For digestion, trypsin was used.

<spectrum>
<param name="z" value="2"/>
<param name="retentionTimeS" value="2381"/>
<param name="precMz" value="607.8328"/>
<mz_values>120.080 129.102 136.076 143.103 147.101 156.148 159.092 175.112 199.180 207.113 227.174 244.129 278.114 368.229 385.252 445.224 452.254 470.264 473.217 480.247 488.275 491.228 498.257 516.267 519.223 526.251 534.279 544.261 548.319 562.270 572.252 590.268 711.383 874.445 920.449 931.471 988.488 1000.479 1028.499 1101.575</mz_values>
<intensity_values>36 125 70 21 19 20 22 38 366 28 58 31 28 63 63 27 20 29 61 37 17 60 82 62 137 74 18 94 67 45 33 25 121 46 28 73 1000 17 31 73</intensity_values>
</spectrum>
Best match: LIGGYYYPIR [0.75]; or LLGGYYYPIR [0.25]
Leucine and isoleucine cannot be told apart here.
Observed mass: 1213.651 Da
Ion assignments (first sequence): 385.252 is y3; 548.319 is y4; 711.383 is y5; 874.445 is y6; 931.471 is y7; 988.488 is y8; 1101.575 is y9; 227.174 is b2; 368.229 is y3-NH3; 199.180 is a2; 278.114 is internal-GGY; 136.076 is immonium Y